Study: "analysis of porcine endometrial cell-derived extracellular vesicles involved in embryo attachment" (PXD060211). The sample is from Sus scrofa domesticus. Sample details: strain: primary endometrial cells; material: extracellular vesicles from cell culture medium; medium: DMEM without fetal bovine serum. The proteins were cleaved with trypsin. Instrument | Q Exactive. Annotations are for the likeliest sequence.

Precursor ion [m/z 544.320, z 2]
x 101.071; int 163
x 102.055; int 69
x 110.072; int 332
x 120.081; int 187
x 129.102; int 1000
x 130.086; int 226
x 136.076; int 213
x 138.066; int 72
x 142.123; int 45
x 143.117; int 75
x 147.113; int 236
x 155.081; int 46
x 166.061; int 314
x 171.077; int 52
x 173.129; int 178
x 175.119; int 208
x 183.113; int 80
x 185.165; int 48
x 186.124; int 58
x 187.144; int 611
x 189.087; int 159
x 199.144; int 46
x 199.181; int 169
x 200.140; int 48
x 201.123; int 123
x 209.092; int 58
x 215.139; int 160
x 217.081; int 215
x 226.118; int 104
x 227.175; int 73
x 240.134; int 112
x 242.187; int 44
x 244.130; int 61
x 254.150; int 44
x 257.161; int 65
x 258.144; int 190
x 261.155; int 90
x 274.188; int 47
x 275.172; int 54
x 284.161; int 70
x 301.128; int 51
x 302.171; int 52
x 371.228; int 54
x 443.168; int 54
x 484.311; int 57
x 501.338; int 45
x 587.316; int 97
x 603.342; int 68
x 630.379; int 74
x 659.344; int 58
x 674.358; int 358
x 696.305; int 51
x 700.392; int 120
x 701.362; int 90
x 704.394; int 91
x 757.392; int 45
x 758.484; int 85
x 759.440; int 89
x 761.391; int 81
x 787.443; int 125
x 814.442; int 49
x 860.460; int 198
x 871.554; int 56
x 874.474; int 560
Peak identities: {"147.113": "y1+", "275.172": "y2+", "501.338": "y4+", "630.379": "y5+", "758.484": "y6+", "871.554": "y7+", "217.081": "b2+", "700.392": "b6+", "129.102": "y1-H2O+", "130.086": "y1-NH3+", "257.161": "y2-H2O+", "258.144": "y2-NH3+", "371.228": "y3-NH3+", "484.311": "y4-NH3+", "189.087": "a2+", "302.171": "a3+", "101.071": "imm. Q", "102.055": "imm. E"}
Sequence: SELKELIQK
Estimated probability: 0.99
Calculated mass: 1086.6285 Da
Intensity explained: 33%
Bond coverage: 7 of 8
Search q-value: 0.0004
Precursor neutral mass: 1086.625 Da
Order not fixed by the main ion series: S1-E2